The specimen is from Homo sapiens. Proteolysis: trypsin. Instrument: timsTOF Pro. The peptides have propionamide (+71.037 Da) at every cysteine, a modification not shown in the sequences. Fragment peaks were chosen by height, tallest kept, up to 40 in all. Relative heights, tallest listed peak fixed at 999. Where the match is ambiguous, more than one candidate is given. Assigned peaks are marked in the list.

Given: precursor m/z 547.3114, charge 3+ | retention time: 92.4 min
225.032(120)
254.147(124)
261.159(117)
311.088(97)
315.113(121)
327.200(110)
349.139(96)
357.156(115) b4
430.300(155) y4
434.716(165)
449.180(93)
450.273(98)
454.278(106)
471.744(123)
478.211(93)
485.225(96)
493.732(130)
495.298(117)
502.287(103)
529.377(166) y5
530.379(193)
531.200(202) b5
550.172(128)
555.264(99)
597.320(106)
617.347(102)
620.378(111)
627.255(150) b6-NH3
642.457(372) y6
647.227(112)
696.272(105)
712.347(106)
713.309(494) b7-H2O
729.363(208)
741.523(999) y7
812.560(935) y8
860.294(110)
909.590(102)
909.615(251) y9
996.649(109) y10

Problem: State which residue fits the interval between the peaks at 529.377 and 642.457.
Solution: With a residue mass of 113.084, leucine or isoleucine (L/I) matches the gap of 113.080.

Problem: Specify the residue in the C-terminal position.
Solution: K, lysine.

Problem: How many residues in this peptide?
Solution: 16 amino acid residues.

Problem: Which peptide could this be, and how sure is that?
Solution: NAGNCLSPAVIVGLLK (confident, 99%)

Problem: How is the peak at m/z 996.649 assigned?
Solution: m/z 996.649 is labelled y10, which refers to the last 10 residues (SPAVIVGLLK), charge 1+.

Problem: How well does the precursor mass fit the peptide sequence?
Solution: The calculated m/z equals 547.3115; accordingly, the error equals -0.2 ppm.

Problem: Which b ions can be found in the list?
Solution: b4 and b5.

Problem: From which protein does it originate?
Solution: D-3-phosphoglycerate dehydrogenase (PHGDH, O43175), residues 365 to 380.